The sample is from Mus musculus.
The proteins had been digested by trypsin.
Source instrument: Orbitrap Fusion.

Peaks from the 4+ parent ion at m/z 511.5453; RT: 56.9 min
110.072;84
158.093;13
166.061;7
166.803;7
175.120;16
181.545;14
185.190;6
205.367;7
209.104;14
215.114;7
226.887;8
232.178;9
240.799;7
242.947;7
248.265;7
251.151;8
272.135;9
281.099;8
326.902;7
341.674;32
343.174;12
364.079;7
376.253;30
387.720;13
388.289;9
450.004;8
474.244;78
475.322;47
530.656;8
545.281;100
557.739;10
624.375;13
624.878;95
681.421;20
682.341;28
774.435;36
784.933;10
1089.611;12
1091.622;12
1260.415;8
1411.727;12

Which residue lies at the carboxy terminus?
R, that is, arginine.

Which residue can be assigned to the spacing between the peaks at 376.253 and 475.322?
They sit 99.069 apart, and that matches valine (V) (residue mass 99.068).

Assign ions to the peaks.
545.281 is y7 | 624.878 is b6++ | 110.072 is imm H | 474.244 is y6 | 475.322 is b2 | 774.435 is int PK(+304.21)ED | 341.674 is y8++ | 376.253 is b1 | 682.341 is y8 | 681.421 is b7++ | 175.120 is y1 | 209.104 is int HA | 158.093 is y1-NH3 | 343.174 is y4-NH3 | 784.933 is y13++ | 251.151 is int IH

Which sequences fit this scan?
(+304.21)-AVPK(+304.21)EDIHAGGGGAR - near certain

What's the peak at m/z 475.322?
m/z 475.322 is b2: the first 2 residues (AV), charge 1+.

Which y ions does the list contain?
y1, y6, y7, y8 and y13.